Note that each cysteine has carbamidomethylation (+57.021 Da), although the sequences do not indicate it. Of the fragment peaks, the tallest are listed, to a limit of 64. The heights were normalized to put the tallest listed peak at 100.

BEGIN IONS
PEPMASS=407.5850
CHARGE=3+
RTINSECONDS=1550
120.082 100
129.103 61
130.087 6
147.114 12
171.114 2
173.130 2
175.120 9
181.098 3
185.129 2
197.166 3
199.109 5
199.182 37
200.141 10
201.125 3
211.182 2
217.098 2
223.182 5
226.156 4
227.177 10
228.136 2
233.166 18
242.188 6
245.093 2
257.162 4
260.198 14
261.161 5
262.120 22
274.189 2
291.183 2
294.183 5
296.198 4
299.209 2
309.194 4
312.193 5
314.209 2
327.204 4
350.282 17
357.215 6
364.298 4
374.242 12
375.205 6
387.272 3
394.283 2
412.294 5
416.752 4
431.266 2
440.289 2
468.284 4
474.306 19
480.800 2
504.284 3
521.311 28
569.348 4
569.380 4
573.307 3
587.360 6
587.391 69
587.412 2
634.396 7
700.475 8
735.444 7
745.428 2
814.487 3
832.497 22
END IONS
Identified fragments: y1+ +K (147.114) | y2+ +L (260.198) | y3+ +N (374.242) | y4+ +F (521.311) | y5+ +I (634.396) | y6+ +T (735.444) | y7+ +P (832.497) | y7++ (416.752) | y8++ +K (480.800) | b2+ +FI (261.161) | b5+ +KPT (587.360) | b5++ (294.183) | y1-H2O+ (129.103) | y1-NH3+ (130.087) | y2-H2O+ (242.188) | y3-NH3+ (357.215) | y4-NH3+ (504.284) | y7-H2O+ (814.487) | b5-H2O+ (569.348) | a2+ (233.166) | internal-PT-CO (171.114) | internal-PT-H2O (181.098) | internal-PT (199.109) | internal-NL-CO (200.141) | internal-KP (226.156) | internal-NL (228.136) | internal-FN (262.120) | internal-KPT-H2O (309.194) | internal-PTI (312.193) | internal-KPT (327.204) | internal-IFN (375.205) | internal-IKPT (440.289) | internal-PTIFN (573.307) | F immonium (120.082)
First choice: FIKPTIFNLK (99%)
Formula: C61H97N13O13
Calculated monoisotopic mass: 1219.7329 Da
Error: +0.2 ppm
Explained intensity: 63%
Peptide ends: one end was not made by the enzyme
Residues whose order the peaks leave open: F1-I2

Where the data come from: Sample species: Candidatus Kuenenia stuttgartensis. Sample conditions: run type: fraction series; strain: CSTR1; material: cell extract; extract: size exclusion fraction F3 (0.5 mL); fraction: F3. Protein cleavage by trypsin. Fragmentation was carried out by HCD, with Orbitrap Fusion as the instrument.